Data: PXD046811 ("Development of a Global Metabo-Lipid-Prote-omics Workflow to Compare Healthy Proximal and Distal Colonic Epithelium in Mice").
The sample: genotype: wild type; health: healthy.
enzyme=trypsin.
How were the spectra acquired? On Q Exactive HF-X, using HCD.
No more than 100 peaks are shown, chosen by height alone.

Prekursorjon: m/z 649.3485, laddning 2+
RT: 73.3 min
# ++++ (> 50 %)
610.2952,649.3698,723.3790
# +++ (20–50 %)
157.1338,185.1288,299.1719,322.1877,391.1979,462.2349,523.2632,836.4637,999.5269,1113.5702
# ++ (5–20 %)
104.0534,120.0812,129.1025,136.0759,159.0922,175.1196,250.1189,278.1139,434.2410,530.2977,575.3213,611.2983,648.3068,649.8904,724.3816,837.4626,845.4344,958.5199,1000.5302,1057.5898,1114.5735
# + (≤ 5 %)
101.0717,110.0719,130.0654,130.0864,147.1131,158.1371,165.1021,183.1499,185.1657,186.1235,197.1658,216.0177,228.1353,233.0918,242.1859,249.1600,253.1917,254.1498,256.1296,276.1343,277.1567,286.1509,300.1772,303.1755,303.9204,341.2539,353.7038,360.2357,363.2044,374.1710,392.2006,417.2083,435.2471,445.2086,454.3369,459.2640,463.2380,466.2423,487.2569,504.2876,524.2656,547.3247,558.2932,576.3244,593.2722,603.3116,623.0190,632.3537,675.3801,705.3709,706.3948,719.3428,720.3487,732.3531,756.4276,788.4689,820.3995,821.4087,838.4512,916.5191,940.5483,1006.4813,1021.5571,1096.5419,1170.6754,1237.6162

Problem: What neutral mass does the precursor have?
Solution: Neutral mass = 2 × (m/z − 1.00728) = 1296.682 Da.

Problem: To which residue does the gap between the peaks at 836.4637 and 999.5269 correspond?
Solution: Gap of 163.0632 observed, consistent with residue mass 163.0633 for tyrosine (Y).

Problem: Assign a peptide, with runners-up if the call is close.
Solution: AINYLISGYQR, 99%

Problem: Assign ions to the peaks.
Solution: 101.0717 is Imm-Q; 136.0759 is Imm-Y; 157.1338 is a2; 158.1371 is a2 isotope; 175.1196 is y1; 185.1288 is b2; 228.1353 is int. IN; 249.1600 is int. YL-CO; 250.1189 is int. NY-CO; 277.1567 is int. YL; 278.1139 is int. NY; 286.1509 is y2-NH3; 299.1719 is b3; 300.1772 is b3 isotope; 303.1755 is y2; 391.1979 is int. INY; 392.2006 is int. INY isotope; 434.2410 is a4; 435.2471 is a4 isotope; 445.2086 is b4-NH3; 462.2349 is b4; 463.2380 is b4 isotope; 466.2423 is y3; 523.2632 is y4; 524.2656 is y4 isotope; 547.3247 is a5; 558.2932 is b5-NH3; 575.3213 is b5; 576.3244 is b5 isotope; 593.2722 is y5-NH3; 610.2952 is y5; 611.2983 is y5 isotope; 705.3709 is y6-H2O; 723.3790 is y6; 724.3816 is y6 isotope; 836.4637 is y7; 837.4626 is y7 isotope; 999.5269 is y8; 1000.5302 is y8 isotope; 1096.5419 is y9-NH3; 1113.5702 is y9; 1114.5735 is y9 isotope
Apparently also in the isolation window: KLVILEGELER, 2+, precursor 649.89. Ions: 242.1859 is b2; 341.2539 is b3; 454.3369 is b4; 603.3116 is y5; 732.3531 is y6; 845.4344 is y7; 958.5199 is y8; 1057.5898 is y9; 1170.6754 is y10